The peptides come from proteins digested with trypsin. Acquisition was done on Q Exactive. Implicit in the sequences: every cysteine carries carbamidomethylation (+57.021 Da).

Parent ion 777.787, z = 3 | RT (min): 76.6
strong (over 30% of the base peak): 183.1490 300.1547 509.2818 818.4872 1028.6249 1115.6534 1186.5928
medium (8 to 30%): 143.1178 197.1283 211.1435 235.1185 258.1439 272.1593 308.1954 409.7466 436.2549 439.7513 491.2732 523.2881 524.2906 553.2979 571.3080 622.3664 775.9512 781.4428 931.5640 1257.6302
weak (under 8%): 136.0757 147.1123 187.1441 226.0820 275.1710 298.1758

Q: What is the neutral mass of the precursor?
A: It is 2330.339 Da, since (m/z − 1.00728) × 3 gives that value.

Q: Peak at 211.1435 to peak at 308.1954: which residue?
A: The residue mass of proline (P) is 97.0528, which matches the gap of 97.0519.

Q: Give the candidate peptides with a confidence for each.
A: {"PIPISTTAPPIQSPLPVIPHQK": "confident"}

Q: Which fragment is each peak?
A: 509.2818 [y4], 183.1490 [a2], 818.4872 [y7], 1028.6249 [y9], 1115.6534 [y10], 436.2549 [internal-PPIQ], 211.1435 [b2], 571.3080 [internal-PISTTA], 235.1185 [internal-PH], 775.9512 [y14²⁺], 931.5640 [y8], 781.4428 [b8], 491.2732 [y4-H2O], 409.7466 [y7²⁺], 258.1439 [y2-NH3], 197.1283 [internal-PV], 308.1954 [b3], 622.3664 [y5], 523.2881 [internal-PPIQS], 298.1758 [internal-PIS], 275.1710 [y2], 147.1123 [y1]

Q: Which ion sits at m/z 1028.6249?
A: What appears at m/z 1028.6249 is y9, namely the last 9 residues (PLPVIPHQK), charge 1+.

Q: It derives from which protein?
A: LIM domain-binding protein 3 (Ldb3, Q9JKS4), residues 86 to 107.